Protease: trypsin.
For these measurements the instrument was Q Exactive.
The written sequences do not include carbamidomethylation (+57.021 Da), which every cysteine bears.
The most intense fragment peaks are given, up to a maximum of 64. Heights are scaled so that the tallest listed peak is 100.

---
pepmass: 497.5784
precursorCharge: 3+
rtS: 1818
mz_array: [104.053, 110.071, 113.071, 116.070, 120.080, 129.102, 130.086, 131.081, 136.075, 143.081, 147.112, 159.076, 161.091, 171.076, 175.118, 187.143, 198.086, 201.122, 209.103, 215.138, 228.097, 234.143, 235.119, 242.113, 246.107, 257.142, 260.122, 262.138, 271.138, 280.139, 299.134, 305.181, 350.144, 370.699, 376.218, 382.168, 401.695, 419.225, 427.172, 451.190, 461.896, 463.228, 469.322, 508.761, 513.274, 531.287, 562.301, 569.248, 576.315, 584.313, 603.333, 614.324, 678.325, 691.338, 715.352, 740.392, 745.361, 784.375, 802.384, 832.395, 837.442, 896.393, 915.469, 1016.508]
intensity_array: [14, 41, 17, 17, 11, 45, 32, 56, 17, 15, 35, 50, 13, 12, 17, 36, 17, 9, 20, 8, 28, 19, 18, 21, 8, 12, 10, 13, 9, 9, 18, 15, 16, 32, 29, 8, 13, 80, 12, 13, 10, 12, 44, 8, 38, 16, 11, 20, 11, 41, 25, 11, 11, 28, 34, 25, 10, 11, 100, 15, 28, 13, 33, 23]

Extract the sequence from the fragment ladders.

The precursor m/z of 497.5784 at charge 3+ translates to a neutral mass of 1489.713 Da.

Reading from the C-terminal end, the y series starts at water plus a proton (19.018):
y1 147.112: +128.094 = K
y2 234.143: +87.031 = S
y3 305.181: +71.038 = A
y4 376.218: +71.037 = A
y5 513.274: +137.056 = H
y6 584.313: +71.039 = A
y7 715.352: +131.039 = M
y8 802.384: +87.032 = S
y9 915.469: +113.085 = L/I
y10 1016.508: +101.039 = T
From the last y ion to the intact peptide (MH+): 474.21 = a gap (residues unknown)

b series, N-terminal end first, starting from the mass of a proton (1.007):
b2 159.076: +158.069 = a gap that could be A + S, or G + T
b3 260.122: +101.046 = T

Given the precursor mass, the b ion at 260.122 and the y ion at 1016.508 break bonds that are 215.10 apart: a gap that could be N + T, or Q + S

Combined: <gap 158.069>T<gap 215.10>TLSMAHAASK. These steps give only the mass of each gap. Leu and Ile weigh the same, so both are written L.

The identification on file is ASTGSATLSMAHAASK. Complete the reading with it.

- AS: calculated 158.069, observed 158.069
- GSA: calculated 215.091, observed 215.10
Peptide mass: 1489.719 Da (calculated).

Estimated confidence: very strong, 99%
Assignments:
104.053 imm. M
110.071 imm. H
129.102 y1-H2O
130.086 y1-NH3
131.081 a2
143.081 internal-AA
147.112 y1
159.076 b2
187.143 internal-TL-CO
201.122 internal-LS
209.103 internal-AH
215.138 internal-TL
228.097 internal-STG-H2O
234.143 y2
242.113 b3-H2O
246.107 internal-STG
257.142 y5 2+
260.122 b3
280.139 internal-AHA
299.134 b4-H2O
305.181 y3
376.218 y4
401.695 y8 2+
427.172 internal-SMAH
508.761 y10 2+
513.274 y5
584.313 y6
715.352 y7
784.375 y8-H2O
802.384 y8
915.469 y9
1016.508 y10